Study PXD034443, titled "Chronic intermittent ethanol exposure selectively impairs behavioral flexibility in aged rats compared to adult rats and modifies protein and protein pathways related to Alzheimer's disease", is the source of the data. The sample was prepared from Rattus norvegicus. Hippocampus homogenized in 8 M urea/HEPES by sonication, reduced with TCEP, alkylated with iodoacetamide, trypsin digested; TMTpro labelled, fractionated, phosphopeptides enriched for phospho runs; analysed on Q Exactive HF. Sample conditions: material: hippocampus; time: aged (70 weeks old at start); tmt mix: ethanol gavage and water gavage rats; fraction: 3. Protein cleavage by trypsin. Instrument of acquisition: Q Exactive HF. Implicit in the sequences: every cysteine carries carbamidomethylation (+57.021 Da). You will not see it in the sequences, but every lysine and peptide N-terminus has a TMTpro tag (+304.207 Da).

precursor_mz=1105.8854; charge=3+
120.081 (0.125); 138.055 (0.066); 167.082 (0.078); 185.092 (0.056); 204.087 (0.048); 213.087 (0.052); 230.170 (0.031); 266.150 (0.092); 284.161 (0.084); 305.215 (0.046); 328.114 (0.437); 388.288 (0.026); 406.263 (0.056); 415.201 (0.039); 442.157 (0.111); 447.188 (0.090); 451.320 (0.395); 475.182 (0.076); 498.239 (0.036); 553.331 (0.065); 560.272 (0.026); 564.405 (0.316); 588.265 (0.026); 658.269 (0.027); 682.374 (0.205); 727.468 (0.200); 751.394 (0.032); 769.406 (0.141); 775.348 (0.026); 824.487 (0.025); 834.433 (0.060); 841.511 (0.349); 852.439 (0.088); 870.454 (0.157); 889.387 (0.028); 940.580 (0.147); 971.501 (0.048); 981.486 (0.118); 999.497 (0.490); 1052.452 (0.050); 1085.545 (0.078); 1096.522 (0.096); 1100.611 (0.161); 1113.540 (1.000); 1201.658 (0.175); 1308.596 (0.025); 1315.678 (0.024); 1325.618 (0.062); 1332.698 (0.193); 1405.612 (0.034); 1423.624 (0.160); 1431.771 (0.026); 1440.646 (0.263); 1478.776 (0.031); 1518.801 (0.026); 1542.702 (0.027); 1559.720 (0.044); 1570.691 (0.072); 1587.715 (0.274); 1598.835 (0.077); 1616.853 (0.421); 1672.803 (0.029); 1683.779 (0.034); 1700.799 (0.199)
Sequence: TFESTENPDDFLPSVMTCVNYLK
Posterior probability: 99%
Alternative assignments: none
Modifications: only the fixed ones
Calculated monoisotopic mass: 3314.6336 Da
Precursor mass error: +0.2 ppm
Share of listed intensity explained: 87%
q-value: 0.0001
From protein: E3 ubiquitin-protein ligase TRIP12 (Trip12, F1LP64)
Organism: Rattus norvegicus
Stretches of unproven order: P8-D9
Peak annotations:
- imm. F, 120.081
- internal-PS-H2O, 167.082
- internal-PS, 185.092
- internal-PD, 213.087
- internal-PSV-H2O, 266.150
- internal-PSV, 284.161
- tag ion, 305.215
- internal-PDD, 328.114
- b1, 406.263
- internal-PSVM, 415.201
- internal-NPDD, 442.157
- y1, 451.320
- internal-PDDF, 475.182
- b2, 553.331
- y2, 564.405
- internal-PDDFL, 588.265
- b3, 682.374
- y3, 727.468
- b4-H2O, 751.394
- b4, 769.406
- y4-NH3, 824.487
- y4, 841.511
- b5-H2O, 852.439
- b5, 870.454
- y5, 940.580
- a6, 971.501
- b6-H2O, 981.486
- b6, 999.497
- a7, 1085.545
- b7-NH3, 1096.522
- y6, 1100.611
- b7, 1113.540
- y7, 1201.658
- b9-NH3, 1308.596
- y8-NH3, 1315.678
- b9, 1325.618
- y8, 1332.698
- b10-NH3, 1423.624
- y9, 1431.771
- b10, 1440.646
- y10, 1518.801
- a11, 1559.720
- b11-NH3, 1570.691
- b11, 1587.715
- y11-NH3, 1598.835
- a12, 1672.803
- b12-NH3, 1683.779
- b12, 1700.799